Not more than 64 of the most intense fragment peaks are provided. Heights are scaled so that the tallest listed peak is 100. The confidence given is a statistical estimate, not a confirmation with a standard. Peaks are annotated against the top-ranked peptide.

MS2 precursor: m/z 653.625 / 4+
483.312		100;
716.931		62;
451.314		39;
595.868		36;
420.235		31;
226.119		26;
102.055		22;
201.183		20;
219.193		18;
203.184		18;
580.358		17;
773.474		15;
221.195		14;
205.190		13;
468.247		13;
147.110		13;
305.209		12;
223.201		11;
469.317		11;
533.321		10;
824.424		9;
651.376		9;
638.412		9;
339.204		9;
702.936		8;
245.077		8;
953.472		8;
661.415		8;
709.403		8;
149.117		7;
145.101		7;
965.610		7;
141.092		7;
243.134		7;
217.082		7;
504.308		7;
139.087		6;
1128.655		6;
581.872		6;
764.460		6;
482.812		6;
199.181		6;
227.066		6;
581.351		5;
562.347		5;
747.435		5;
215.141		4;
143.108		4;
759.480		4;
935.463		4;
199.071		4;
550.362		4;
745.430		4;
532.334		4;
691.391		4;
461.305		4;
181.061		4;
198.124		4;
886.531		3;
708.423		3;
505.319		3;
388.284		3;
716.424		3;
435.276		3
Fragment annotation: 451.31 y1 +K[+304.2054], 580.36 y2 +E, 709.40 y3 +E, 824.42 y4 +D, 953.47 y5 +E, 420.24 b1 +[+304.2054]-D, 533.32 b2 +I, 965.61 b3 +K[+304.2054], 483.31 b3(2+), 595.87 b5(2+) +PQ, 716.93 b7(2+) +LE, 773.47 b8(2+) +L, 562.35 y2-18, 691.39 y3-18, 935.46 y5-18, 708.42 b7-17(2+), 764.46 b8-18(2+), 505.32 a2, 198.12 PQ-28 internal, 217.08 ED-28 internal, 226.12 PQ internal, 227.07 ED-18 internal, 243.13 LE internal, 245.08 ED internal, 339.20 PQL internal, 468.25 PQLE internal, 102.06 Imm-E, 305.21 intact tag
Assignment: [+304.2054]-DIK[+304.2054]PQLELIEDEEK[+304.2054]
Chance of being right: 0.99
Chemical formula: C95[13C]21H195N26[15N]3O37
Monoisotopic mass: 2610.4884 Da
Matched intensity: 64%
Bonds covered: 11 of 13
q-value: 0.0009
Protein match: Microtubule associated protein 1B (MAP1B, A0A452EI94)
Residues: 850-863

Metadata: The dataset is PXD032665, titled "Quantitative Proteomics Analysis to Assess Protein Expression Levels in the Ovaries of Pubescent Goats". Species sampled: Capra hircus. Conditions of this sample: strain: Anhui white goat; material: ovary; itraq mix: prepubertal and pubertal ovaries. Digest: trypsin. Instrument: Q Exactive HF.